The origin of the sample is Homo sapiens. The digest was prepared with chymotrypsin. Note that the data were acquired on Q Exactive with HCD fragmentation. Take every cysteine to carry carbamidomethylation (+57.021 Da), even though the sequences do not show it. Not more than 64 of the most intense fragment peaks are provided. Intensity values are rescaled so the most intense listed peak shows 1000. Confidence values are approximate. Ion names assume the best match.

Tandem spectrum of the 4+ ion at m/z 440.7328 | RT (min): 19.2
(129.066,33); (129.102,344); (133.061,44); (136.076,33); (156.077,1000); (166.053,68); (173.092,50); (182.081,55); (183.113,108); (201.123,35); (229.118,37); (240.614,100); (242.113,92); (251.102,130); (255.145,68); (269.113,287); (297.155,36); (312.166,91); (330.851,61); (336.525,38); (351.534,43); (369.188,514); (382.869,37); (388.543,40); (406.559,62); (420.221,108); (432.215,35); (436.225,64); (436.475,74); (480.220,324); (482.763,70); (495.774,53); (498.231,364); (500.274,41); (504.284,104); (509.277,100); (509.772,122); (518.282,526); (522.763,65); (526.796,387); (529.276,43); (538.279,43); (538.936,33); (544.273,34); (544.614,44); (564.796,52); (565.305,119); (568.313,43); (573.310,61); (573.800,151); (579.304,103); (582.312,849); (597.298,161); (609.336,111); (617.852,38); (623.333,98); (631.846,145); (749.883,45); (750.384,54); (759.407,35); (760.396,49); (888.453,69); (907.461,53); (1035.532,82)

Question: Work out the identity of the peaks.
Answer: 156.077: y1 +H, 255.145: y2 +V, 312.166: y3 +G, 369.188: y4 +G, 498.231: y5 +E, 597.298: y6 +V, 544.614: y15³⁺, 482.763: b8²⁺, 518.282: b9²⁺ +A, 582.312: b10²⁺ +Q, 388.543: b10³⁺, 631.846: b11²⁺ +V, 480.220: y5-H2O, 240.614: y5-H2O²⁺, 509.277: b9-H2O²⁺, 509.772: b9-NH3²⁺, 573.310: b10-H2O²⁺, 573.800: b10-NH3²⁺, 623.333: b11-NH3²⁺, 436.225: precursor-H2O⁴⁺, 436.475: precursor-NH3⁴⁺, 201.123: int. VE-CO, 229.118: int. VE

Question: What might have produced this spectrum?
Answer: {"KFEKRTSSAQVEGGVH": "firm"}

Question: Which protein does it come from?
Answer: Inosine-5'-monophosphate dehydrogenase 2 (IMPDH2, P12268), residues 489 to 504.